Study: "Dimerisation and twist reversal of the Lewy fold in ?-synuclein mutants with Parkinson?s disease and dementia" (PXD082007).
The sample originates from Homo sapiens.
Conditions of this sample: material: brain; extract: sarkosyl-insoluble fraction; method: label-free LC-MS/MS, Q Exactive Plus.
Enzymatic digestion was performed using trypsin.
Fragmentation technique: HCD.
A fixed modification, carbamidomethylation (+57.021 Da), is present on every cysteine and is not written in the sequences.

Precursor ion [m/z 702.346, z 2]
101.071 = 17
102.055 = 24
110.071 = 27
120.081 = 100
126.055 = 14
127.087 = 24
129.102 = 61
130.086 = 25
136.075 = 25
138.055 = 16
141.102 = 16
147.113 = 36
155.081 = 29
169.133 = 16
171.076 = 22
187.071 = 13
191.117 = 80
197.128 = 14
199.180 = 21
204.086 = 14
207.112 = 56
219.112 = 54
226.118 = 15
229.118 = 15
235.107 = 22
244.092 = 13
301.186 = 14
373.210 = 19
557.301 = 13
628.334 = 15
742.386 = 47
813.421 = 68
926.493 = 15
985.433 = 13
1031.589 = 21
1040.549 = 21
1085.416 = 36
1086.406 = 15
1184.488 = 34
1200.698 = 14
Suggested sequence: SFENLANADRPVA
Certainty: almost certain
Modified residues: none | Chemical formula: C60H94N18O21 | Calculated mass: 1402.6841 Da | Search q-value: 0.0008 | Measured neutral mass: 1402.677 Da | Peptide ends: one end was not made by the enzyme | Order not fixed by the main ion series: S1-F2, D9-A13
Marked peaks: 102.055 immonium E, 120.081 immonium F, 207.112 a2, 235.107 b2, 557.301 y5, 628.334 y6, 742.386 y7, 813.421 y8, 926.493 y9, 1040.549 y10